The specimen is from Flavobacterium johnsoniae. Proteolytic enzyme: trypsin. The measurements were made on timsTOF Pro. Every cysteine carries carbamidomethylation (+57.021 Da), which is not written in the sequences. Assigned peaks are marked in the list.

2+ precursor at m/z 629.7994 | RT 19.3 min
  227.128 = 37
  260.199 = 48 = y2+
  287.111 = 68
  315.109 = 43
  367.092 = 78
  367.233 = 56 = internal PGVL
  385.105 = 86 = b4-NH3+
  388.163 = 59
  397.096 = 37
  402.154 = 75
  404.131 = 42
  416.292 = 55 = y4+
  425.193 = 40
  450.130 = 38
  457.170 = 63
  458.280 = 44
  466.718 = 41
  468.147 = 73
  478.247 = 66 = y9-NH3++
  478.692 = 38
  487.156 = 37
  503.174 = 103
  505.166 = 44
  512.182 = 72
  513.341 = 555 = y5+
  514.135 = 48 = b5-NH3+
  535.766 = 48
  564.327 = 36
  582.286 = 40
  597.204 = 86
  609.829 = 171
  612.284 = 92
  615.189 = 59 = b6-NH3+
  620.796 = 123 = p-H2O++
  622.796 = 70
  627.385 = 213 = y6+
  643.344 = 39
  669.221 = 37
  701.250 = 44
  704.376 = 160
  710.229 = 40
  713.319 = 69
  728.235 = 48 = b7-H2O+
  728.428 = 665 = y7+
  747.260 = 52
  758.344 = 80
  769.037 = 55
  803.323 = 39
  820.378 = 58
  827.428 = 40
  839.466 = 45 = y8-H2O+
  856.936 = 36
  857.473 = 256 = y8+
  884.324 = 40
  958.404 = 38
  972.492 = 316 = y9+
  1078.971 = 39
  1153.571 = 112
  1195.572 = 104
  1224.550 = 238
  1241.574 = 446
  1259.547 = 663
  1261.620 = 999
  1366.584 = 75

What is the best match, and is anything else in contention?
DGNDETNPGVLK (firm, 99%)

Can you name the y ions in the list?
y2, y4, y5, y6, y7, y8 and y9.